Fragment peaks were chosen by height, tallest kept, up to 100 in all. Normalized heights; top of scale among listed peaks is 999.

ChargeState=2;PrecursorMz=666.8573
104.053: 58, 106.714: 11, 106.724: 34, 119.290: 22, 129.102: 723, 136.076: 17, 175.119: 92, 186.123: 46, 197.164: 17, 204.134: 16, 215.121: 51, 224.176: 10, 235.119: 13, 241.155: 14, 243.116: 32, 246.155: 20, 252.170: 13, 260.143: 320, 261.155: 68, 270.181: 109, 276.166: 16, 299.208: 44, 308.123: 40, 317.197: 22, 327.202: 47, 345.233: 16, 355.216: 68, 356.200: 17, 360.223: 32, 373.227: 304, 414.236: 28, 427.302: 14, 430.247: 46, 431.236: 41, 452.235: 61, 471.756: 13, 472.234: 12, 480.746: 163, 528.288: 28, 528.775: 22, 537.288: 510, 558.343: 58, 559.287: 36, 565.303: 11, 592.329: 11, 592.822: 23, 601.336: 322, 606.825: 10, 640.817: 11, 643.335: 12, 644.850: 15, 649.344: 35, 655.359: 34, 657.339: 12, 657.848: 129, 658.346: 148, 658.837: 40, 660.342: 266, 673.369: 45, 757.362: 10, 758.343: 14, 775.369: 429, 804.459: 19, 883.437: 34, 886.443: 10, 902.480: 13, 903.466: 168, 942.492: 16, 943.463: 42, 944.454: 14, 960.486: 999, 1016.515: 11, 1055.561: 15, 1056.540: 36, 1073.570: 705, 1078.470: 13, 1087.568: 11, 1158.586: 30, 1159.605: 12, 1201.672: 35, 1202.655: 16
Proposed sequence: MKIGKDTQNAAR - 0.99
Mods: none
Formula: C54H97N19O18S
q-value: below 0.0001
Protein match: F0F1-type ATP synthase delta subunit-like protein (Amuc_0509, B2UNX7)
Protein positions: 1-12
Protein's organism: Akkermansia muciniphila
Precursor neutral mass: 1331.700 Da
Order taken from the database: T7-Q8
Assigned peaks:
| m/z | ion |
|---|---|
| 104.05 | imm M |
| 175.12 | y1 |
| 186.12 | int GK |
| 243.12 | b2-NH3 |
| 246.16 | y2 |
| 260.14 | b2 |
| 299.21 | int KIG |
| 317.20 | y3 |
| 345.23 | a3 |
| 355.22 | b3-H2O |
| 356.20 | b3-NH3 |
| 373.23 | b3 |
| 414.24 | int IGKD |
| 427.30 | int KIGK |
| 430.25 | b4 |
| 431.24 | y4 |
| 452.24 | y8++ |
| 472.23 | y9-NH3++ |
| 480.75 | y9++ |
| 528.29 | y10-H2O++ |
| 528.78 | y10-NH3++ |
| 537.29 | y10++ |
| 558.34 | b5 |
| 592.33 | y11-H2O++ |
| 592.82 | y11-NH3++ |
| 601.34 | y11++ |
| 655.36 | b6-H2O |
| 657.85 | parent-H2O++ |
| 658.35 | parent-NH3++ |
| 660.34 | y6 |
| 673.37 | b6 |
| 757.36 | y7-H2O |
| 758.34 | y7-NH3 |
| 775.37 | y7 |
| 886.44 | y8-NH3 |
| 902.48 | b8 |
| 903.47 | y8 |
| 943.46 | y9-NH3 |
| 960.49 | y9 |
| 1016.52 | b9 |
| 1055.56 | y10-H2O |
| 1056.54 | y10-NH3 |
| 1073.57 | y10 |
| 1158.59 | b11 |
| 1201.67 | y11 |

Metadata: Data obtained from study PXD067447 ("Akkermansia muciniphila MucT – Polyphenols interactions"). The sample was obtained from Akkermansia muciniphila ATCC BAA-835. Sample conditions: strain: MucT (ATCC BAA-835); material: cells; medium: basal medium; treatment: vehicle control; time: 12 h. The proteins had been digested by trypsin. Measured on Orbitrap Exploris 480 (HCD).